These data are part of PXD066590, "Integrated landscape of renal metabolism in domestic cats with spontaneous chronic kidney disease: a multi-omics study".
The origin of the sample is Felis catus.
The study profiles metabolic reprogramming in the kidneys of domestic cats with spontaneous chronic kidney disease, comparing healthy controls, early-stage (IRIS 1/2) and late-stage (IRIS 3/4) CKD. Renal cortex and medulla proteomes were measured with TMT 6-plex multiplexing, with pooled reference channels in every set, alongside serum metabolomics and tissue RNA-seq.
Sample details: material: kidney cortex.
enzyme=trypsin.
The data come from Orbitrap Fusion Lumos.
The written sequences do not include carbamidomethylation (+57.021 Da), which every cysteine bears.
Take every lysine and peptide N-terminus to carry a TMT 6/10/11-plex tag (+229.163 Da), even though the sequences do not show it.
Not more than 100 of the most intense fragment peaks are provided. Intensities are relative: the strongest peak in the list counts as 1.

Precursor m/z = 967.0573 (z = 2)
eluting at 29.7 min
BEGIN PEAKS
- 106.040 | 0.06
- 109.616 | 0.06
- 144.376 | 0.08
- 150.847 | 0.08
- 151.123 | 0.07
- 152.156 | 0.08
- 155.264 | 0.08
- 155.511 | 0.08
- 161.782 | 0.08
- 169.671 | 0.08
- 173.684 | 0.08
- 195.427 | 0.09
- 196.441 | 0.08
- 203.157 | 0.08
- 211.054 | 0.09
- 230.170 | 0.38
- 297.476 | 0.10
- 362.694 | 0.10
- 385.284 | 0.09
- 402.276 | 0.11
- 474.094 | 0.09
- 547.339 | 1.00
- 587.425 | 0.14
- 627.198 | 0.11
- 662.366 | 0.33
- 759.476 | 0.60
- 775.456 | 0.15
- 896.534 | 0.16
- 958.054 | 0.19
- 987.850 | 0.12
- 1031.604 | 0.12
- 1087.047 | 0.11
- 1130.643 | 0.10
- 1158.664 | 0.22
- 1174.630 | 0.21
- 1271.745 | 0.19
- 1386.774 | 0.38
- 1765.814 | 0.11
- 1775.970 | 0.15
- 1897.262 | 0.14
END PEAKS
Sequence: KGDHYVLN(deam)GNK
Chance of being right: 99%
Modifications: deamidation on N8
Molecular formula: C78[13C]12H144N19[15N]3O24
Calculated monoisotopic mass: 1932.1037 Da
Precursor error: -1.9 ppm
Matched intensity: 60%
Cleavages seen: 6 of 10
Observed mass: 1932.100 Da
Fragment ions: whole tag 230.170, y3 547.339, b1 587.425, y4 662.366, b3 759.476, y5 775.456, b4 896.534, precursor-H2O^2 958.054, b6 1158.664, y8 1174.630, b7 1271.745, b8 1386.774